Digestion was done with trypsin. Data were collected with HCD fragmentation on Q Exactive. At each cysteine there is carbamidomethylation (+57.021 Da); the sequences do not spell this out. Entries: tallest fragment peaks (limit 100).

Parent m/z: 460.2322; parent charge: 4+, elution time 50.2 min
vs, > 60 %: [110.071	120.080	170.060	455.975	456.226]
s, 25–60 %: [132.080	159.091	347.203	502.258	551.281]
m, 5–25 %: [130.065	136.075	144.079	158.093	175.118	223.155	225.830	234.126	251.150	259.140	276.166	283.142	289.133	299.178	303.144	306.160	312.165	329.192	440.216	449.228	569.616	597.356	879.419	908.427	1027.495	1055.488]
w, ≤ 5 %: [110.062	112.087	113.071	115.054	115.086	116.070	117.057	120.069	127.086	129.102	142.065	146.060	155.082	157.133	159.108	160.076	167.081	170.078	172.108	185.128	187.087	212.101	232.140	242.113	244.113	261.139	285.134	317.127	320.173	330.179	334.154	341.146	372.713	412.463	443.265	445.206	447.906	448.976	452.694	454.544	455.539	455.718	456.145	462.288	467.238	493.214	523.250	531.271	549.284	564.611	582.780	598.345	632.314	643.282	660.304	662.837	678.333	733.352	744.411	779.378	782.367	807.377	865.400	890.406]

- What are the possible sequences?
  WFYRPNETFHLATR (high, 99%)

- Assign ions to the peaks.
  immonium H = 110.071, immonium R-NH3 = 112.087, immonium F = 120.080, immonium Y = 136.075, internal LA-CO = 157.133, y_1-NH3 = 158.093, immonium W = 159.091, y_1 = 175.118, internal LA = 185.128, internal PN = 212.101, internal HL-CO = 223.155, internal HL = 251.150, y_2-NH3 = 259.140, y_2 = 276.166, internal FH = 285.134, y_5^2+ = 299.178, a_2 = 306.160, internal YR = 320.173, y_3-H2O = 329.192, y_3-NH3 = 330.179, b_2 = 334.154, internal PNE = 341.146, y_3 = 347.203, y_6^2+ = 372.713, y_4-NH3 = 443.265, y_11^3+ = 447.906, parent-NH3^4+ = 455.975, parent-NH3^4+ isotope = 456.226, internal FYR = 467.238, y_12^3+ = 502.258, y_13^3+ = 551.281, y_11-NH3^2+ = 662.837, y_6 = 744.411